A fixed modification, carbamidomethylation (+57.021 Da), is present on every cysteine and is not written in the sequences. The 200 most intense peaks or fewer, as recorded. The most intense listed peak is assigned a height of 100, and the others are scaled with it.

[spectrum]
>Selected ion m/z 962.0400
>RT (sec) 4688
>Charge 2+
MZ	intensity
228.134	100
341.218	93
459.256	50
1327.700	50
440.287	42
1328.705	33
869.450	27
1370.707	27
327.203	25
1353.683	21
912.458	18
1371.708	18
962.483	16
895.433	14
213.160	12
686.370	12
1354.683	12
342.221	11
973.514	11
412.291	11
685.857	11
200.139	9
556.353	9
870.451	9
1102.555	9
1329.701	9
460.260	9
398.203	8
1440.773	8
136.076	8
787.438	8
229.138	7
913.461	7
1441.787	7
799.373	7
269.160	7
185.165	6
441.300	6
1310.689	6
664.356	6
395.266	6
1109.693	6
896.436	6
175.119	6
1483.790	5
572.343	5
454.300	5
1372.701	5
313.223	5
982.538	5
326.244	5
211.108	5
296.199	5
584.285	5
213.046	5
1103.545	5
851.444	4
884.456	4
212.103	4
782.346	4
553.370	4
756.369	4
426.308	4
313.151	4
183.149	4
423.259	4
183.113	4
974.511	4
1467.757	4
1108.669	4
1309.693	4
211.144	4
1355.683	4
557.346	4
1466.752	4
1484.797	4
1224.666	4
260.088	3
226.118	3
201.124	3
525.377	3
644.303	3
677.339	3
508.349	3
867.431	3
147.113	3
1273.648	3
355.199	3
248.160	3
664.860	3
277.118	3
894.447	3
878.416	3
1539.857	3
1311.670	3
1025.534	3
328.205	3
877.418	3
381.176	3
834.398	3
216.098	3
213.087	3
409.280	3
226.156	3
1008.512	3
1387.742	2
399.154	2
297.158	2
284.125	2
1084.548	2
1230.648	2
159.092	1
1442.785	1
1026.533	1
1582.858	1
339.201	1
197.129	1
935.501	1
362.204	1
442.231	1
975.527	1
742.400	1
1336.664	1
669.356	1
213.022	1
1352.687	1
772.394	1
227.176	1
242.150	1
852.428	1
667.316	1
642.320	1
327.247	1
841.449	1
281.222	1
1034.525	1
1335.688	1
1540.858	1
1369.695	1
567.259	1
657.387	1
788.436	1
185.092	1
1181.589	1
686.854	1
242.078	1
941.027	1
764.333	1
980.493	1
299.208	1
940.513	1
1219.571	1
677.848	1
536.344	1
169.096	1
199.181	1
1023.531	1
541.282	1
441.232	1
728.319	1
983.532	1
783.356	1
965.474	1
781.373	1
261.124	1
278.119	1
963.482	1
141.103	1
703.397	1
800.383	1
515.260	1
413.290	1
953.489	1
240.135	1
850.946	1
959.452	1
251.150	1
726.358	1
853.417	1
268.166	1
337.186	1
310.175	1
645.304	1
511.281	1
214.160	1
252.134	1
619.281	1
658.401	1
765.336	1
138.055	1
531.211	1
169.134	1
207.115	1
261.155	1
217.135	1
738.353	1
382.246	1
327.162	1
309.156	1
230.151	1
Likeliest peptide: INIVIPK[Carbamyl]EWTNIPNTK
Match probability: 0.90
Molecular formula: C88H143N23O25
Theoretical neutral mass: 1922.0625 Da
Backbone bonds with an ion: 13 of 15
Precursor neutral mass: 1922.065 Da
Order not shown by the fragments: I1-N2, T10-N11
Peak identities: 147.113 -> y1 | 159.092 -> imm W | 183.149 -> int. IP-CO | 185.165 -> int. IV-CO | 200.139 -> a2 | 211.108 -> b2-NH3 | 211.144 -> int. IP | 212.103 -> int. PN | 213.160 -> int. IV | 216.098 -> int. TN | 228.134 -> b2 | 229.138 -> b2 M+1 | 230.151 -> y2-H2O | 248.160 -> y2 | 269.160 -> int. PK[Carbamyl] | 313.151 -> int. PNT | 313.223 -> a3 | 326.244 -> int. IVI | 327.203 -> int. NIV | 327.247 -> int. IVI M+1 | 328.205 -> int. NIV M+1 | 341.218 -> b3 | 342.221 -> b3 M+1 | 362.204 -> y3 | 382.246 -> int. IPK[Carbamyl] | 398.203 -> int. PK[Carbamyl]E | 412.291 -> a4 | 413.290 -> a4 M+1 | 423.259 -> b4-NH3 | 440.287 -> b4 | 442.231 -> y4-NH3 | 459.256 -> y4 | 460.260 -> y4 M+1 | 515.260 -> int. WTNI | 525.377 -> a5 | 536.344 -> b5-NH3 | 553.370 -> b5 | 572.343 -> y5 | 584.285 -> int. PK[Carbamyl]EW | 669.356 -> y6-NH3 | 677.339 -> y11-NH3++ | 685.857 -> y11++ | 742.400 -> y12++ | 787.438 -> y7 | 788.436 -> y7 M+1 | 799.373 -> int. PK[Carbamyl]EWTN | 800.383 -> int. PK[Carbamyl]EWTN M+1 | 973.514 -> y8 | 974.511 -> y8 M+1 | 1084.548 -> y9-H2O | 1102.555 -> y9 | 1273.648 -> y10 | 1352.687 -> y11-H2O | 1353.683 -> y11-NH3 | 1354.683 -> y11-NH3 M+1 | 1355.683 -> y11-NH3 M+2 | 1370.707 -> y11 | 1371.708 -> y11 M+1 | 1372.701 -> y11 M+2 | 1466.752 -> y12-NH3 | 1467.757 -> y12-NH3 M+1 | 1483.790 -> y12 | 1484.797 -> y12 M+1 | 1582.858 -> y13

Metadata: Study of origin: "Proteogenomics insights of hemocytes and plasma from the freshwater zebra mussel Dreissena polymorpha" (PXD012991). This sample is of Dreissena polymorpha origin. Enzyme: trypsin. Note that the instrument was Q Exactive.